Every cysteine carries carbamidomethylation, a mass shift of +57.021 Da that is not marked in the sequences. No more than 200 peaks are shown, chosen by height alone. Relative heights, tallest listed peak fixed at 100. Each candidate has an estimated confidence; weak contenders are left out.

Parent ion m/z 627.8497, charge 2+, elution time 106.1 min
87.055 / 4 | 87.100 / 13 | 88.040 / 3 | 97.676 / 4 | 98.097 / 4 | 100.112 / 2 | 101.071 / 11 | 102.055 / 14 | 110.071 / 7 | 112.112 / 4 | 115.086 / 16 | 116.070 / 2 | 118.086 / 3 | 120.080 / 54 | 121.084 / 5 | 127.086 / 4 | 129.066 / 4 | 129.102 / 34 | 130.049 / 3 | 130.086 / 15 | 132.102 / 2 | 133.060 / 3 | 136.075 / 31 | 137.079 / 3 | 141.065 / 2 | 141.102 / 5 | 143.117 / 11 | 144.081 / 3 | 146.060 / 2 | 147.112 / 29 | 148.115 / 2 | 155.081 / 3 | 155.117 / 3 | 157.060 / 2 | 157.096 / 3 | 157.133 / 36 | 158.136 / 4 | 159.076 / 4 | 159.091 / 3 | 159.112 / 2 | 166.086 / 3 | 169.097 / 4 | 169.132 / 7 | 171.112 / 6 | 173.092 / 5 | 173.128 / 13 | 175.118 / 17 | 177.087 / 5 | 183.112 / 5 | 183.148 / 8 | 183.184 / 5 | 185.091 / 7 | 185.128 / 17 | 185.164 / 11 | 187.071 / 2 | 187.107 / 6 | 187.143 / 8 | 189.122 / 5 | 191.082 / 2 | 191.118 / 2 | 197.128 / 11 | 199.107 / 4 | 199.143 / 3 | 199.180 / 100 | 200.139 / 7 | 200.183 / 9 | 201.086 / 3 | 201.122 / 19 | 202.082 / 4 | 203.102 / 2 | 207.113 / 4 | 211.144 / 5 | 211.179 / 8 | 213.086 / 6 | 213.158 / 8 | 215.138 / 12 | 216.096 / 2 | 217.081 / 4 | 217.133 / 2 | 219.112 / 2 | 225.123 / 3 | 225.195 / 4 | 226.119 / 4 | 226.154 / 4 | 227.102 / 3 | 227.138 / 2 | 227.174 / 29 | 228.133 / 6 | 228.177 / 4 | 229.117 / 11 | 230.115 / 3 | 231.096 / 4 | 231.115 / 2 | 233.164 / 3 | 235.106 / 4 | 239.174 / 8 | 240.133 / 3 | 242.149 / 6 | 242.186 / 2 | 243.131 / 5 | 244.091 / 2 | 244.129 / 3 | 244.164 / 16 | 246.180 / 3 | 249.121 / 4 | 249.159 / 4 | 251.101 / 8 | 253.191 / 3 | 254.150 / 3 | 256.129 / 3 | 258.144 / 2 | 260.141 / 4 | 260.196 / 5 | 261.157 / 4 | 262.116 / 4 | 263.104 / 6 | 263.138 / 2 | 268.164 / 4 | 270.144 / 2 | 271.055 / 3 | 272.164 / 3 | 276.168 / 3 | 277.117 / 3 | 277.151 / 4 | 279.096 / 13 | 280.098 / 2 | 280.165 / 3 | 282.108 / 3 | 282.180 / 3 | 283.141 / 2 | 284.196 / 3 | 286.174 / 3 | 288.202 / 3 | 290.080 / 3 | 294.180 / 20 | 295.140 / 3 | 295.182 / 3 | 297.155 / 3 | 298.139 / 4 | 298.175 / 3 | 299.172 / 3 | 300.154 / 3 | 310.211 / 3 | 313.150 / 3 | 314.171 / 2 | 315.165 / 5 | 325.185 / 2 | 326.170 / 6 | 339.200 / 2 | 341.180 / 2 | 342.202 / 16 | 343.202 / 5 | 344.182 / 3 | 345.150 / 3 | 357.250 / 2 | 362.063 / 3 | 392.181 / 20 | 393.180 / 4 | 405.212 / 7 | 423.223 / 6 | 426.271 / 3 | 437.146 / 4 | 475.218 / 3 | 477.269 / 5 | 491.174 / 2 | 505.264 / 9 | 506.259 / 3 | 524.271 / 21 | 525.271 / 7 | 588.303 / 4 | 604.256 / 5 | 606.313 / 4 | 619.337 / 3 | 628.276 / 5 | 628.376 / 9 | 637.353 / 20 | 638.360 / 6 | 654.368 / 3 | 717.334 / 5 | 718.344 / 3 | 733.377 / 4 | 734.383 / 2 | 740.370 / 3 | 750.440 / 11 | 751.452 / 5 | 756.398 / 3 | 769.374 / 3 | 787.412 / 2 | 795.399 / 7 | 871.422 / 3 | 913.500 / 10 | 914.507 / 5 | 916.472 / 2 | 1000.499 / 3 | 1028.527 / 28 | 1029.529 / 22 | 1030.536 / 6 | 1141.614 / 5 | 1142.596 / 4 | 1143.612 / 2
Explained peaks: 147.112 y1+, 294.180 y2+, 423.223 y3+, 524.271 y4+, 637.353 y5+, 750.440 y6+, 913.500 y7+, 1028.527 y8+, 1141.614 y9+, 227.174 b2+, 342.202 b3+, 505.264 b4+, 129.102 y1-H2O+, 130.086 y1-NH3+, 276.168 y2-H2O+, 277.151 y2-NH3+, 405.212 y3-H2O+, 506.259 y4-H2O+, 199.180 a2+, 477.269 a4+, 619.337 prec-NH3++, 187.143 IT-CO internal, 197.128 IT-H2O internal, 201.122 ID-CO internal, 203.102 TE-CO internal, 213.086 TE-H2O internal, 215.138 IT internal, 229.117 ID internal, 231.096 TE internal, 249.121 EF-CO internal, 251.101 DY-CO internal, 277.117 EF internal, 279.096 DY internal, 326.170 ITE-H2O internal, 344.182 ITE internal, 392.181 IDY internal, 88.040 imm D, 102.055 imm E, 120.080 imm F, 136.075 imm Y, 121.084 imm F isotope, 137.079 imm Y isotope, 148.115 y1+ isotope, 200.183 a2+ isotope, 228.177 b2+ isotope, 280.098 DY internal isotope, 295.182 y2+ isotope, 343.202 b3+ isotope, 393.180 IDY internal isotope, 525.271 y4+ isotope, 638.360 y5+ isotope, 914.507 y7+ isotope, 1029.529 y8+ isotope, 1030.536 y8+ 2nd isotope
Peptide candidates:
1. IIDYIITEFK [confident]
Elemental formula: C61H95N11O17 | Error: -4.7 ppm | Share of listed intensity explained: 51% | Cleavages seen: 9 of 9 | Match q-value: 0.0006 | Neutral mass: 1253.685 Da

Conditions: enzyme=trypsin. How were the spectra acquired? On Q Exactive Plus, using HCD.